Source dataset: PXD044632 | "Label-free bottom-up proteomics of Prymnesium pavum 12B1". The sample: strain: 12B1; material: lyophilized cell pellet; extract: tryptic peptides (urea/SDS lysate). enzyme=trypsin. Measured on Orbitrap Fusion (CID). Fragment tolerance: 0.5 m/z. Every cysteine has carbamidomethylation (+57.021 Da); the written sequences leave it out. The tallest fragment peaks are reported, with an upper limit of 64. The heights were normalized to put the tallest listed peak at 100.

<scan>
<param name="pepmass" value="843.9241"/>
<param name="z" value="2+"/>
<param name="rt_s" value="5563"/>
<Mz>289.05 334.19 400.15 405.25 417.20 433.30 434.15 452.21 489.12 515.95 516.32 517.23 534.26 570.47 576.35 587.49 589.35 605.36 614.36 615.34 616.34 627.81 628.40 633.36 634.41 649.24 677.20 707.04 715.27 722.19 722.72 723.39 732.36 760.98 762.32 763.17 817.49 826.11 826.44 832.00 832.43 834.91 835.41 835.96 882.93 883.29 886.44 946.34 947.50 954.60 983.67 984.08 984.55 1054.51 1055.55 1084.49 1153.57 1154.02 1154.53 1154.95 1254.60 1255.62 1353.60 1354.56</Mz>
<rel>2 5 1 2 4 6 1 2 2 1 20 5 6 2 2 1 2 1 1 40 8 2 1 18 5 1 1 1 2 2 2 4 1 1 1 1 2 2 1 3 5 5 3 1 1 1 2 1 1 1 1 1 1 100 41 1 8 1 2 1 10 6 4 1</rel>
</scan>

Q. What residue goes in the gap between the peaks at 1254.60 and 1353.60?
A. The two peaks differ by 99.00; this matches valine (V), residue mass 99.07.

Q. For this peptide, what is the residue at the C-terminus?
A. Arginine, written R.

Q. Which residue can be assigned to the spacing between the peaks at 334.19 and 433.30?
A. Subtraction gives 99.11, which matches the residue mass of valine (V) (99.07).

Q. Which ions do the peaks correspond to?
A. 334.19 b3; 405.25 a4; 433.30 b4; 434.15 b4 13C; 516.32 b5-H2O; 534.26 b5; 576.35 y5; 615.34 b6-H2O; 616.34 b6-H2O 13C; 633.36 b6; 634.41 b6 13C; 723.39 y6; 834.91 p-H2O++; 886.44 y7; 1054.51 y9; 1055.55 y9 13C; 1153.57 y10; 1254.60 y11; 1255.62 y11 13C; 1353.60 y12; 1354.56 y12 13C

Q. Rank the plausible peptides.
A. YAVVTVPAYFSDAQR
Conf.: 99%
Also possible: none